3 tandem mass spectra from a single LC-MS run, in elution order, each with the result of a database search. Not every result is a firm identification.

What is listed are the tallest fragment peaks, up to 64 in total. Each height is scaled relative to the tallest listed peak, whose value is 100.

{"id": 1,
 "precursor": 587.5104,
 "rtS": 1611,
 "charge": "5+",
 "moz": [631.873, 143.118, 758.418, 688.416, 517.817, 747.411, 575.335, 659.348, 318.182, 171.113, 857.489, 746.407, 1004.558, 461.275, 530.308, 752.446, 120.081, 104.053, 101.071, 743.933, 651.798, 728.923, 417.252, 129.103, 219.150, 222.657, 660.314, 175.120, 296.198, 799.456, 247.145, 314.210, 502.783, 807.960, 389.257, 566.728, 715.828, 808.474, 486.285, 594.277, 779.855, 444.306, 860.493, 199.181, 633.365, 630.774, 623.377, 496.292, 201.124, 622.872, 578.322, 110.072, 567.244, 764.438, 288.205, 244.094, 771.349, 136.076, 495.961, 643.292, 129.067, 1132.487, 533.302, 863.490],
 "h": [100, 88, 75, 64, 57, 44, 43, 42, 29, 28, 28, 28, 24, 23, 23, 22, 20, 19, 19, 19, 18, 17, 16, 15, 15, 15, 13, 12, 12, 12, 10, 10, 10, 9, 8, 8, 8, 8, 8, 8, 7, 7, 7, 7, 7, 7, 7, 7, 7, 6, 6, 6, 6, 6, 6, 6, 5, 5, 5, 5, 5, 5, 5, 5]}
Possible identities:
* GLMT[-18.0106]TVHSYTNDQQILDLPHKDLRR, less likely
* GLMTT[-18.0106]VHSYTNDQQILDLPHKDLRR, less likely
* GLMTTVHSYT[-18.0106]NDQQILDLPHKDLRR, less likely
* GLMTTVHS[-18.0106]YTNDQQILDLPHKDLRR, less likely
Matched peaks (first sequence): 175.120 y1; 444.306 y3; 222.657 y3^2; 461.275 y7^2; 517.817 y8^2; 575.335 y9^2; 631.873 y10^2; 688.416 y11^2; 752.446 y12^2; 171.113 b2; 594.277 b11^2; 651.798 b12^2; 715.828 b13^2; 779.855 b14^2; 622.872 y10-18^2; 743.933 y12-17^2; 807.960 y13-17^2; 771.349 b14-17^2; 143.118 a2; 201.124 TV internal; 244.094 DQ internal; 101.071 immonium Q; 104.053 immonium M; 110.072 immonium H; 136.076 immonium Y; 623.377 y10-18^2 isotope

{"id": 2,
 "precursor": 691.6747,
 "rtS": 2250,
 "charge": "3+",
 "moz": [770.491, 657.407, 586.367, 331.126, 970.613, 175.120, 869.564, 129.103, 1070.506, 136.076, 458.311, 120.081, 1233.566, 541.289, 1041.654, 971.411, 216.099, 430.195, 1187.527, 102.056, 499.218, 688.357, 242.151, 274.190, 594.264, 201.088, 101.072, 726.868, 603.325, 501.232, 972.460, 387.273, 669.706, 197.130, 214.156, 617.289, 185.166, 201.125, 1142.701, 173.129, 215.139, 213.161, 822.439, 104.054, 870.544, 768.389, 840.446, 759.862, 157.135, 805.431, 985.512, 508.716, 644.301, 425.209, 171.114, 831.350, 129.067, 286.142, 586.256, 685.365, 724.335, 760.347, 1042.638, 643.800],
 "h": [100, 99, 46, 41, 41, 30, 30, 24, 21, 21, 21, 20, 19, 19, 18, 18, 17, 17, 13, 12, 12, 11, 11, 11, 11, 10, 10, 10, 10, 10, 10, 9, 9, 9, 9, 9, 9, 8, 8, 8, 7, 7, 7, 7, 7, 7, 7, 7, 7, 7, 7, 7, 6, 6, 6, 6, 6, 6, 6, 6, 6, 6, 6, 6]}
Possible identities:
* QLAELADVYVN[-17.0265]DAFGTAHR, less likely
Matched peaks: 175.120 y1; 541.289 y5; 688.357 y6; 1070.506 y10; 1233.566 y11; 617.289 y11^2; 724.335 y13^2; 759.862 y14^2; 242.151 b2; 840.446 b8; 425.209 b4-17; 822.439 b8-18; 985.512 b9-18; 101.072 a1; 214.156 a2; 286.142 ADV internal; 102.056 immonium E; 120.081 immonium F; 136.076 immonium Y

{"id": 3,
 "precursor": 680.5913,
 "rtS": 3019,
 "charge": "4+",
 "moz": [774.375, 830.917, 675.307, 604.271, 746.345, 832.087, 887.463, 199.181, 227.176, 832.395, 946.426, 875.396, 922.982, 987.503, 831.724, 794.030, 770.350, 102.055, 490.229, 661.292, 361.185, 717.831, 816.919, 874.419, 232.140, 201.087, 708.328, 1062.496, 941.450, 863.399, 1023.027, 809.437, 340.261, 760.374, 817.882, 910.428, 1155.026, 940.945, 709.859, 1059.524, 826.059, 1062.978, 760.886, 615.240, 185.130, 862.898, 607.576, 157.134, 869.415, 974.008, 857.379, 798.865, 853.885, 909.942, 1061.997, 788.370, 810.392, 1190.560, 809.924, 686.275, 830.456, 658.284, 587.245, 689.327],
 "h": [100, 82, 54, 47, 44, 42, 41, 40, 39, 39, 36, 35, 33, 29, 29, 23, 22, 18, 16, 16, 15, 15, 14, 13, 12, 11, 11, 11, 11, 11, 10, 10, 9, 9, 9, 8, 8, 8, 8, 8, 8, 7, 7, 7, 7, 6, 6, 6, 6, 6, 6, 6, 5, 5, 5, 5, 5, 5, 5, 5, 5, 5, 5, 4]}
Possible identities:
* ILLAGEGGQGVQSVAEILAEAANEEGR and a potassium ion in place of a proton (+37.956 Da), position not fixed by the fragments, about even
* ILLAGEGGQGVQSVAEIIAEAANEEGR with a potassium ion in place of a proton (+37.956 Da); the site is not settled, about even
Matched peaks (first sequence): 232.140 y2; 361.185 y3; 490.229 y4; 604.271 y5; 675.307 y6; 746.345 y7; 875.396 y8; 946.426 y9; 1059.524 y10; 798.865 y15^2; 862.898 y16^2; 940.945 y18^2; 1061.997 y21^2; 1155.026 y23^2; 1190.560 y24^2; 227.176 b2; 340.261 b3; 587.245 y5-17; 658.284 y6-17; 857.379 y8-18; 661.292 y12-18^2; 853.885 y16-18^2; 199.181 a2; 102.055 immonium E; 863.399 y16^2 isotope; 941.450 y18^2 isotope; 1062.496 y21^2 isotope

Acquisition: Sample: Desulfofundulus sp. TPOSR. The proteins underwent trypsin digestion. Measured on Orbitrap Exploris 480 (HCD).